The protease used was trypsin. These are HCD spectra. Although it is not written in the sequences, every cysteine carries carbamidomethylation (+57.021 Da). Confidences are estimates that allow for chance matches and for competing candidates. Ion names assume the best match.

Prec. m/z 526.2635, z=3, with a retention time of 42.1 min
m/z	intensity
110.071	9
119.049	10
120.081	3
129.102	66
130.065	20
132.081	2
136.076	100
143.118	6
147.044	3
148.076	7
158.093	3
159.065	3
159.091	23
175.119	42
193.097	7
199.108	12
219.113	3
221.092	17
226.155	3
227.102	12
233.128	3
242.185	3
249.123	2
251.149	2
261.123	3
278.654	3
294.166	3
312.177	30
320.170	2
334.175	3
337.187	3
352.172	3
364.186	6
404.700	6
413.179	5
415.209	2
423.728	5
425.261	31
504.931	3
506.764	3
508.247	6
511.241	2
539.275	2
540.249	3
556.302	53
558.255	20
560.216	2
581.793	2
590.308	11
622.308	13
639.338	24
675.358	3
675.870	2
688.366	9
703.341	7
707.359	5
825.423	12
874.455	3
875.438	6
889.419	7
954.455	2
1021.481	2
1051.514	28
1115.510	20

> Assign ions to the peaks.
175.119 = y1, 312.177 = y2, 425.261 = y3, 556.302 = y4, 278.654 = y4++, 703.341 = y5, 352.172 = y5++, 889.419 = y6, 1115.510 = y8, 558.255 = y8++, 622.308 = y9++, 415.209 = y9+++, 707.359 = y11++, 221.092 = b2, 334.175 = b3, 688.366 = b6, 1021.481 = b8, 511.241 = b8++, 158.093 = y1-NH3, 294.166 = y2-H2O, 539.275 = y4-NH3, 639.338 = y5-CH4SO, 825.423 = y6-CH4SO, 954.455 = y7-CH4SO, 1051.514 = y8-CH4SO, 590.308 = y9-CH4SO++, 675.358 = y11-CH4SO++, 193.097 = a2, 504.931 = parent-CH4SO+++, 199.108 = int PE-CO, 226.155 = int KP, 227.102 = int PE, 242.185 = int IK, 251.149 = int IH, 413.179 = int PEW, 560.216 = int PEWM[+15.9949], 110.071 = imm H, 136.076 = imm Y, 159.091 = imm W

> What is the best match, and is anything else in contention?
YGIKPEWM[+15.9949]MIHR
P(correct): 0.99